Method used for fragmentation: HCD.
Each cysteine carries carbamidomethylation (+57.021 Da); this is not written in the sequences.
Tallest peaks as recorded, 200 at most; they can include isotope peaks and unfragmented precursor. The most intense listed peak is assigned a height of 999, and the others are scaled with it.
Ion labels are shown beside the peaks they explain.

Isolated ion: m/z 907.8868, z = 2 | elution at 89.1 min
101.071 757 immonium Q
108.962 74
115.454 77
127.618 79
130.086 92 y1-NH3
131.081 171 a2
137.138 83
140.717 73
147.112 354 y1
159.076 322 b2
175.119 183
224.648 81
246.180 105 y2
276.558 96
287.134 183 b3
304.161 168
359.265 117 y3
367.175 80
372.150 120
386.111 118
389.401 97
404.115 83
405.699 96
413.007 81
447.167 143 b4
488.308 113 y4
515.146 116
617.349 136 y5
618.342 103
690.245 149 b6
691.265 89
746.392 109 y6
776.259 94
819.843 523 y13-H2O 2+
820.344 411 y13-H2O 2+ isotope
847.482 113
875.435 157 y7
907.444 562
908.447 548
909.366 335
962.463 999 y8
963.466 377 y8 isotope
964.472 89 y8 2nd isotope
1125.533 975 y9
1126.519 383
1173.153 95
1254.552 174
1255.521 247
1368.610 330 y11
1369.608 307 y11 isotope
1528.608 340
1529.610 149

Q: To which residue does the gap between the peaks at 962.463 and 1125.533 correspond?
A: The gap comes to 163.070. The residue that fits is tyrosine (Y), residue mass 163.063.

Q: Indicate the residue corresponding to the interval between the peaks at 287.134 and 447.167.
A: Gap of 160.033 observed, consistent with residue mass 160.031 for cysteine (C) with carbamidomethylation.

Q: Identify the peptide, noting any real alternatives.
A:
* SAQCNEYSEEEELVK (almost certain, 99%)

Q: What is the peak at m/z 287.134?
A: For m/z 287.134, the assignment is b3: the first 3 residues (SAQ), charge 1+.